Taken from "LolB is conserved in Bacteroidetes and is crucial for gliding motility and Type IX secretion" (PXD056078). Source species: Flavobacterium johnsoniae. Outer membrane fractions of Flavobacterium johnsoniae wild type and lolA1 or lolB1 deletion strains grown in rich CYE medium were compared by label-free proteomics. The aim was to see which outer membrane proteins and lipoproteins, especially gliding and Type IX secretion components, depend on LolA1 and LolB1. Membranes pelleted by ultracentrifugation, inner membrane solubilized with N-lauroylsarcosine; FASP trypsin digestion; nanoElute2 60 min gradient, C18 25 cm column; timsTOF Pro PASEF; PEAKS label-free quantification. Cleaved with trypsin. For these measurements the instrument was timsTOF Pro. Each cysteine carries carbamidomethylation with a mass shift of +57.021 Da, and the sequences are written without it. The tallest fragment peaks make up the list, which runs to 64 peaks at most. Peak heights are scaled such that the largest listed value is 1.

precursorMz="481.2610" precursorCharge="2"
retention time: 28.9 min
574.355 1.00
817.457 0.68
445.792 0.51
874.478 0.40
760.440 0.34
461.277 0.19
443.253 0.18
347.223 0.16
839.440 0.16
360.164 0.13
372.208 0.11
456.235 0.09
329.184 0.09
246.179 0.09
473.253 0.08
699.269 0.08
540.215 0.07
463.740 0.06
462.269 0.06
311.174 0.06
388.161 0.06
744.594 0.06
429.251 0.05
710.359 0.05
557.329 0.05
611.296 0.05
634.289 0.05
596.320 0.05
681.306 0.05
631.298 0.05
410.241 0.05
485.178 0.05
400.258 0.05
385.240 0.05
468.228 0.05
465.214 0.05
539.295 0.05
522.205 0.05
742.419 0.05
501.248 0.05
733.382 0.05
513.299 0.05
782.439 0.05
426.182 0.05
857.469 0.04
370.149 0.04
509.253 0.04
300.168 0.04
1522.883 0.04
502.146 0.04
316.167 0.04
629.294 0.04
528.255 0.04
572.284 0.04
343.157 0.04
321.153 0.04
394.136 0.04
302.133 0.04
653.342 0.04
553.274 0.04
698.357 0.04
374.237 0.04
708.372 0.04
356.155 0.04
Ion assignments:
mz,ion
246.179,y2 +VK
347.223,y3 +T
461.277,y4 +N
574.355,y5 +L
760.440,y6 +W
817.457,y7 +G
874.478,y8 +G
388.161,b4
501.248,b5 +L
443.253,y4-H2O
557.329,y5-NH3
742.419,y6-H2O
372.208,y6-NH3++
370.149,b4-H2O
360.164,a4
473.253,a5
300.168,internal-WL
311.174,internal-LNT-H2O
329.184,internal-LNT
Assignment: SGGWLNTVK - 0.99
Elemental formula: C43H68N12O13; Matched intensity: 58%; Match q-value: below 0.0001; Measured neutral mass: 960.507 Da; Stretches of unproven order: V8-K9